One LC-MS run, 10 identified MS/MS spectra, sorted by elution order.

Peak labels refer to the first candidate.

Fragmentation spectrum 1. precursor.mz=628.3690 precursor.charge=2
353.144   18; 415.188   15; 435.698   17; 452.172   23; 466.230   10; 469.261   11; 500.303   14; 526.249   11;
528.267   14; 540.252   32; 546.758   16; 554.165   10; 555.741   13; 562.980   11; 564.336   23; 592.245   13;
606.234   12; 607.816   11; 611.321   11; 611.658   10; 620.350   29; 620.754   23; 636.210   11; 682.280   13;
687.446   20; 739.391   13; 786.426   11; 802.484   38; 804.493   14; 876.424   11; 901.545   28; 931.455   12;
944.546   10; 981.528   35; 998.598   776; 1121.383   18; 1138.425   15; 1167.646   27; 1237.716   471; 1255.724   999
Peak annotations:
mz,ion
687.45,y6
901.55,y8
981.53,b9
998.60,y9
1255.72,parent
Possible peptides:
1. EKPVDLDAIKK, 90%
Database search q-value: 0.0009

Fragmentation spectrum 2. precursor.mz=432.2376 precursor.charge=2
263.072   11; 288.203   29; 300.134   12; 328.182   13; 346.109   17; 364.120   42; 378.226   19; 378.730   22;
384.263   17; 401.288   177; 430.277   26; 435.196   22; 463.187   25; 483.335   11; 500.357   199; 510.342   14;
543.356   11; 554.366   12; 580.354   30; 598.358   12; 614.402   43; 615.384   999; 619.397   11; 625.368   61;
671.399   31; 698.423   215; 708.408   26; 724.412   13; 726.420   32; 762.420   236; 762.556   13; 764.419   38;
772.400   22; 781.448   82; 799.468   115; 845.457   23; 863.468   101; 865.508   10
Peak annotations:
mz,ion
263.07,internal M(+15.99)D
288.20,y2
346.11,b3-H2O
364.12,b3
384.26,y3-NH3
401.29,y3
463.19,b4
483.34,y4-NH3
500.36,y4
598.36,y5-NH3
615.38,y5
698.42,y6-CH4SO
762.42,y6
863.47,parent
Possible peptides:
1. TM(+15.99)DVLIR, 99%
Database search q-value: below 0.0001

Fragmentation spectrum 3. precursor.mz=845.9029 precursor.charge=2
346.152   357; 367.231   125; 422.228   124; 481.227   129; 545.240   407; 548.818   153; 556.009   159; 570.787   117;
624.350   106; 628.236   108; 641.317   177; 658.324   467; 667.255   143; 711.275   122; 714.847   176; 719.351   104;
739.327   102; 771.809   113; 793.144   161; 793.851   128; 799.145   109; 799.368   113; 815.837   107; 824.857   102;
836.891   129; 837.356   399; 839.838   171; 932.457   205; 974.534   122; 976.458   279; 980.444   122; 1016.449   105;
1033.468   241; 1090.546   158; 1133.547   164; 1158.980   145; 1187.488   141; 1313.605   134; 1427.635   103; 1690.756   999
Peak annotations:
mz,ion
545.24,b5
658.32,b6
719.35,y7
836.89,parent-H2O^2
1016.45,y10-NH3
1033.47,y10
Possible peptides:
1. DMVQALGEQQGGQSSR, 90%
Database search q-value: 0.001

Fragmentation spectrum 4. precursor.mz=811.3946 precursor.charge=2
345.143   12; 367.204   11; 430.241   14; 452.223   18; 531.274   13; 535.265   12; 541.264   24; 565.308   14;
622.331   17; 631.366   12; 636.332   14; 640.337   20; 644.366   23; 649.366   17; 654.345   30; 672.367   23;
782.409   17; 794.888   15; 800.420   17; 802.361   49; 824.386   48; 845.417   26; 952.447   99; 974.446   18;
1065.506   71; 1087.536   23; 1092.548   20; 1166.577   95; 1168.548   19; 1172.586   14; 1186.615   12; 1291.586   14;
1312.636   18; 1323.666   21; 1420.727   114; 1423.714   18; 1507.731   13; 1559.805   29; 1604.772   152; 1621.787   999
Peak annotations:
mz,ion
367.20,y3
535.27,b5
845.42,y7
974.45,y8
1087.54,y9
1092.55,b10
1186.62,y10
1312.64,b12
1323.67,y11
1420.73,y12
1507.73,y13
Possible peptides:
1. NSPHVLESIDYGYK, 90%
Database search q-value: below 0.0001

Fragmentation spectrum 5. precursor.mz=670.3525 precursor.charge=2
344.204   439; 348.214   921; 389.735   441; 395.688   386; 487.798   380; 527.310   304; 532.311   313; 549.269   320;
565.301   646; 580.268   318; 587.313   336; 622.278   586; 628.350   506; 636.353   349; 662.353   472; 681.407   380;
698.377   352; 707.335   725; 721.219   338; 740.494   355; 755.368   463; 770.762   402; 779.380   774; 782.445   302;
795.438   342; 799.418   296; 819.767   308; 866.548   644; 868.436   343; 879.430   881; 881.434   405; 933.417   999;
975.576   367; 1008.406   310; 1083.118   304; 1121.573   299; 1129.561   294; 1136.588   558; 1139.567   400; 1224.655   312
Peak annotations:
mz,ion
549.27,y5
707.34,y7
879.43,y9
1121.57,y11-H2O
1139.57,y11
Possible peptides:
1. SIFLTASADGTTR, 90%
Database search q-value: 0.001

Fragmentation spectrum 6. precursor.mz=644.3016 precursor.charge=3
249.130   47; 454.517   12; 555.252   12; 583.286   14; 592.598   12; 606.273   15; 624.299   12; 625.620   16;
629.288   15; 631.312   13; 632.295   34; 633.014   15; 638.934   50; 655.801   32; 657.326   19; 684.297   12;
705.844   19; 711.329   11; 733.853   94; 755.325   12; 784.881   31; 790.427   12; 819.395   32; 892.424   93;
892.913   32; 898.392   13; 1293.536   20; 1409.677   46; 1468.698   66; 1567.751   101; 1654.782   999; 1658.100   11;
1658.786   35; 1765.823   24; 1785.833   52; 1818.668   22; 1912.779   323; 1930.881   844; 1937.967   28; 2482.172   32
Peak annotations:
mz,ion
606.27,y9^2
655.80,y10^2
733.85,y12^2
892.42,y15^2
1409.68,y11
1567.75,y13
1654.78,y14
1765.82,y15-H2O
1930.88,parent
Possible peptides:
1. FESTGVVDRDC(+57.02)ELEFK, 90%
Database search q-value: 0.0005

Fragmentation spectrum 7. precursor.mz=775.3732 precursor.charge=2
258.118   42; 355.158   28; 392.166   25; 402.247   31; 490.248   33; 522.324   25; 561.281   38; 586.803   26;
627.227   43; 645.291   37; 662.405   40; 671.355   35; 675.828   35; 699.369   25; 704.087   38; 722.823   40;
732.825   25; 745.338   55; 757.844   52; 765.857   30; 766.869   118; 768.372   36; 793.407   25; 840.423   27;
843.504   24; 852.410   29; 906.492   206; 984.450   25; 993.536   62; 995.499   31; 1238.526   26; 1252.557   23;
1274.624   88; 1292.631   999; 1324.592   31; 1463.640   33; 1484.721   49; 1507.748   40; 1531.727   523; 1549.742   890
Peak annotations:
mz,ion
355.16,b3
392.17,internal PM(+15.99)F
402.25,y3
627.23,b6-NH3
662.41,y5
766.87,parent-NH3^2
906.49,y7
993.54,y8
1274.62,y11-H2O
1292.63,y11
1549.74,parent
Possible peptides:
1. QEPSDSPM(+15.99)FIINR, 99%
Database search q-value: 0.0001
Organism: Homo sapiens

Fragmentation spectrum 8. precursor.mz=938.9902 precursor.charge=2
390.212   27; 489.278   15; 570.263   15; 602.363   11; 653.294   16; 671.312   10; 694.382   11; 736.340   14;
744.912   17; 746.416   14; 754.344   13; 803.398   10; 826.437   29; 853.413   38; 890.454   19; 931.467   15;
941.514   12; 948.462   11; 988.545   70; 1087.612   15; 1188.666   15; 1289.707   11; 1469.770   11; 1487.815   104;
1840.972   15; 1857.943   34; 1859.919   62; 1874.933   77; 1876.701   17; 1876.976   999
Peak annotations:
mz,ion
390.21,y3
489.28,y4
570.26,b5-H2O
602.36,y5
671.31,b6-H2O
988.55,y9
1087.61,y10
1188.67,y11
1289.71,y12
1469.77,b14-H2O
1487.82,y14
1876.98,parent
Possible peptides:
1. EPYPTTTVGDTLIVSQR, 99%
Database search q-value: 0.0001

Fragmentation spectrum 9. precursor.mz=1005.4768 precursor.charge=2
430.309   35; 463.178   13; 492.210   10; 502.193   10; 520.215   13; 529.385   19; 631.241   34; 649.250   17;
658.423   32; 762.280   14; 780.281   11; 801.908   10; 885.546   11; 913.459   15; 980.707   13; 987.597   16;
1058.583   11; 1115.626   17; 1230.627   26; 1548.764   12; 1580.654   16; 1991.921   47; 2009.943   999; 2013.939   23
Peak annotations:
mz,ion
430.31,y4
463.18,b4
492.21,a5
502.19,b5-H2O
520.22,b5
631.24,b6-H2O
649.25,b6
658.42,y6
762.28,b7-H2O
780.28,b7
885.55,y8
1115.63,y10
1580.65,b14
2009.94,parent
Possible peptides:
1. EGFEGEMDETNIEVGIIK, 90%
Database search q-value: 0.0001

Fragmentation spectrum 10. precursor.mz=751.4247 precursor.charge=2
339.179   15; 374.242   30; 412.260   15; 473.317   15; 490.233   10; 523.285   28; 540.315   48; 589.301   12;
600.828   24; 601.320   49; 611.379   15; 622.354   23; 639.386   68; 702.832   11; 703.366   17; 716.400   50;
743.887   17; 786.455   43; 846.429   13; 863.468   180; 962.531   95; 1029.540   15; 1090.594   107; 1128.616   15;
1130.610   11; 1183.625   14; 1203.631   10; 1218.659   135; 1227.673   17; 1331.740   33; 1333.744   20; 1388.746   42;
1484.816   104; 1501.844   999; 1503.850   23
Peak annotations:
mz,ion
374.24,y3
412.26,b4
473.32,y4
490.23,internal VFNE
523.29,b5-NH3
540.32,b5
600.83,y10-H2O^2
601.32,y10-NH3^2
622.35,b6-NH3
639.39,b6
716.40,y6
786.46,b7
846.43,y7-NH3
863.47,y7
962.53,y8
1029.54,b9
1090.59,y9
1128.62,b10
1218.66,y10
1227.67,b11
1331.74,y11
1388.75,y12
1501.84,parent
Possible peptides:
1. IGIQQVFNEVVQK, 99%
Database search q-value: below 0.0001

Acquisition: Origin (species): Phytophthora nicotianae. The study asks which membrane proteins of Phytophthora parasitica zoospores could mediate environmental sensing, and whether they are polarized between flagella and cell body. Flagella and cell bodies were separated by vortexing, enriched for membrane proteins, gel-fractionated into bands and analysed by label-free LC-MS/MS in four biological replicates per fraction. Recorded for this sample: material: zoospore flagella membrane fraction; time: zoospore stage; medium: V8 liquid medium, then 2% water agar for 7 days, zoospores released in water; extract: membrane-enriched (Mem-PER), SDS-PAGE gel band in-gel tryptic digest. Digestion enzyme: trypsin. Spectra from timsTOF Pro.